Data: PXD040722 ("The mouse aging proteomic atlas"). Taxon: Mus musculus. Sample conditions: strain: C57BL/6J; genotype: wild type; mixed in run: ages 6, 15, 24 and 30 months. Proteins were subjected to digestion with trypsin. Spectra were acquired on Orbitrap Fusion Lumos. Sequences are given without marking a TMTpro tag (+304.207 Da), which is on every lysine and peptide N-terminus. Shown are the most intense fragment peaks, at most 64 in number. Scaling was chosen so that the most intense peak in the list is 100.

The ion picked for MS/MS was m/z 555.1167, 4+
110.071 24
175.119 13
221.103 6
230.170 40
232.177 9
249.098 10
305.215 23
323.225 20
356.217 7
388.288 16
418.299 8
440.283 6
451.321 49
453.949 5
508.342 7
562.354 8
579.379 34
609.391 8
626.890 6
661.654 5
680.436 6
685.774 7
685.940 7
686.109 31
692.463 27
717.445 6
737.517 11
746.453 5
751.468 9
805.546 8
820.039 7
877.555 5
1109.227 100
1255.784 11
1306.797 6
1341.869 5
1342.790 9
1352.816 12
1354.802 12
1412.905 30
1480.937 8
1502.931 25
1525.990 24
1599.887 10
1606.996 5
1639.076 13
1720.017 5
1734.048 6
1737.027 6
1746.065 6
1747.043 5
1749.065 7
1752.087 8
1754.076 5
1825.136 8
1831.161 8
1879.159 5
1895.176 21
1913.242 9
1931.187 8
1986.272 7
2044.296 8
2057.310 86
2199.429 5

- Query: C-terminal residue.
  Lysine, K.

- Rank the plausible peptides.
  KKNELLQK
Confidence: 99%
Other contenders: -

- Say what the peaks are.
  305.215 cleaved tag
356.217 internal ELL
451.321 y1
562.354 y2-NH3
579.379 y2
692.463 y3
737.517 b1
805.546 y4
820.039 b6^2+
1109.227 prec^2+
1412.905 b4
1480.937 y7
1525.990 b5
1639.076 b6

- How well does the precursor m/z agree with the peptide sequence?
  With a calculated m/z of 555.1163, the error comes to +0.6 ppm.

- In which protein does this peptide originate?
  Deoxynucleotidyltransferase terminal-interacting protein 2 (Dnttip2, Q8R2M2), residues 601 to 608.

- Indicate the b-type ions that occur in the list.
  b1, b4, b5 and b6.

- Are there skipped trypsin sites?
  Count: 2. Location: after K1 and K2.